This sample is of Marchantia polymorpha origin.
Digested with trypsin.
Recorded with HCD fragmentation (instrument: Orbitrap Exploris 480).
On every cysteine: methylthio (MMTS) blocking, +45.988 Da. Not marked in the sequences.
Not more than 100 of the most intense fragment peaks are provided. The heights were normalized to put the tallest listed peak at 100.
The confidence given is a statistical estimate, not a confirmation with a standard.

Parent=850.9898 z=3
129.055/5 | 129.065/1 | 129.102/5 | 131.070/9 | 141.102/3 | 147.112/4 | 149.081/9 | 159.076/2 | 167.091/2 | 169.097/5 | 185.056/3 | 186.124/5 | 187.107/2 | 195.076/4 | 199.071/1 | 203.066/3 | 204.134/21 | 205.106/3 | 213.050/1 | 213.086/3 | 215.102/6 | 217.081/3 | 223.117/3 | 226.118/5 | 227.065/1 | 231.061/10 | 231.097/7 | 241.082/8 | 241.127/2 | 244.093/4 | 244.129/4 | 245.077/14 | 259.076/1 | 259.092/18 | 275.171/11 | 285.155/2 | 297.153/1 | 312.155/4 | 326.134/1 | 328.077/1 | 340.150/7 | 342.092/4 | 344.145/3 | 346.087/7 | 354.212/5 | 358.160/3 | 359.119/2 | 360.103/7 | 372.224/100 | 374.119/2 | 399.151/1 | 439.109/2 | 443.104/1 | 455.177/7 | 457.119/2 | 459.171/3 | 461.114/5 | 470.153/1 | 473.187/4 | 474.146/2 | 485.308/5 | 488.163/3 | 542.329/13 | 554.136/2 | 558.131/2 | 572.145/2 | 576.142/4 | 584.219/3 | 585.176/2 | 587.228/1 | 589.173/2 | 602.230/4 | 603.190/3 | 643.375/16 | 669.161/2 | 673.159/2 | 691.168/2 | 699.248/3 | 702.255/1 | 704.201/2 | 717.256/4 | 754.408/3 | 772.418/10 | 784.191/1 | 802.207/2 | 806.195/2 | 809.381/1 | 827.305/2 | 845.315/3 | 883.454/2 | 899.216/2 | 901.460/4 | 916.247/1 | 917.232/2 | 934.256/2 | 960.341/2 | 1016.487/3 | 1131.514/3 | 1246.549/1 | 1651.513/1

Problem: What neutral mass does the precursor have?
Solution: 2549.948 Da, obtained as 3 × (m/z − 1.00728).

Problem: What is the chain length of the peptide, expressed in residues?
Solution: It has 23 residues.

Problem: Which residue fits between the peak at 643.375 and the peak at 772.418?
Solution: The two peaks differ by 129.043; this matches glutamate (E), residue mass 129.043.

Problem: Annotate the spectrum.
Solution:
147.112	y1
204.134	y2
275.171	y3
372.224	y4
485.308	y5
542.329	y6
643.375	y7
772.418	y8
901.460	y9
1016.487	y10
1131.514	y11
1246.549	y12
259.092	b2
358.160	b3
473.187	b4
602.230	b5
717.256	b6
845.315	b7
960.341	b8
129.102	y1-H2O
186.124	y2-H2O
187.107	y2-NH3
354.212	y4-H2O
754.408	y8-H2O
883.454	y9-H2O
241.082	b2-H2O
340.150	b3-H2O
455.177	b4-H2O
584.219	b5-H2O
699.248	b6-H2O
827.305	b7-H2O
231.097	a2
129.065	int(AG)
141.102	int(PA-CO)
159.076	int(TG)
169.097	int(PA)
203.066	int(DD-CO)
215.102	int(VD)
217.081	int(DE-CO)
226.118	int(PAG)
227.065	int(DE-H2O)
231.061	int(DD)
244.093	int(DQ)
245.077	int(DE)
326.134	int(EVD-H2O)
342.092	int(DED-H2O)
344.145	int(EVD)
346.087	int(DDD)
359.119	int(DQD)
360.103	int(DED)
374.119	int(DEE)
459.171	int(VDED)
461.114	int(DDDD)
474.146	int(DQDD)
488.163	int(DEDQ)

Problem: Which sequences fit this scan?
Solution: {"EEVDEDQDDDDDDDEETGLPAGK": "very strong"}

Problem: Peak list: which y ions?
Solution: y1, y2, y3, y4, y5, y6, y7, y8, y9, y10, y11 and y12.

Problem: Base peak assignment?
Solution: The peak at m/z 372.224 is assigned to y4, which represents the last 4 residues (PAGK), charge 1+.